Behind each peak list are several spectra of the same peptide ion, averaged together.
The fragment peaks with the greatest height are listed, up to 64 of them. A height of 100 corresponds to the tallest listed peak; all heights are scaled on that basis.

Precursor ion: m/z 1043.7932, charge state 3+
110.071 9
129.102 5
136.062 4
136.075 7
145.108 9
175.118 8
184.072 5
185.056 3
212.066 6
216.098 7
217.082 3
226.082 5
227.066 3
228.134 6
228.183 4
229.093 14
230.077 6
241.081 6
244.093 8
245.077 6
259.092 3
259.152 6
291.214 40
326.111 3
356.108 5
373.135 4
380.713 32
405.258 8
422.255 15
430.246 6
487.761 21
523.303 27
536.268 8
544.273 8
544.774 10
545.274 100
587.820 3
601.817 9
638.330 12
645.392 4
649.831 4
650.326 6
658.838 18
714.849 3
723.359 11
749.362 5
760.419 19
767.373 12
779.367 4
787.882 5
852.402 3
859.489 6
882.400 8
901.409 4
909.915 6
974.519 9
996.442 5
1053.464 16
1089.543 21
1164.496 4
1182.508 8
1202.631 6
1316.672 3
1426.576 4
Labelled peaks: intact tag (145.108) | internal NE-CO (216.098) | internal DT (217.082) | internal NE-H2O (226.082) | internal ED-H2O (227.066) | internal IN (228.134) | internal NN (229.093) | internal ND (230.077) | internal EE-H2O (241.081) | internal NE (244.093) | internal ED (245.077) | internal EE (259.092) | y(1) (291.214) | internal NEE (373.135) | b(4)++ (380.713) | y(2) (422.255) | b(5)++ (430.246) | b(6)++ (487.761) | y(3) (523.303) | b(7)-H2O++ (536.268) | b(7)++ (545.274) | b(8)++ (601.817) | y(4) (638.330) | b(3) (645.392) | b(9)-H2O++ (649.831) | b(9)-NH3++ (650.326) | b(9)++ (658.838) | b(10)-NH3++ (714.849) | b(10)++ (723.359) | y(5)-H2O (749.362) | b(4) (760.419) | y(5) (767.373) | b(11)-NH3++ (779.367) | b(11)++ (787.882) | b(12)++ (852.402) | b(5) (859.489) | y(6) (882.400) | b(13)-NH3++ (901.409) | b(13)++ (909.915) | b(6) (974.519) | y(7) (996.442) | y(8) (1053.464) | b(7) (1089.543) | y(9)-H2O (1164.496) | y(9) (1182.508) | b(8) (1202.631) | b(9) (1316.672) | y(11) (1426.576)
Interpretation: (itraq4)-K(itraq4)NNDVDDINEEEDEEGNDEDTMK(itraq4)
Confidence: firm
Share of listed intensity explained: 85%

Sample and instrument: The sample originates from Plasmodium falciparum. Which fragmentation method? HCD.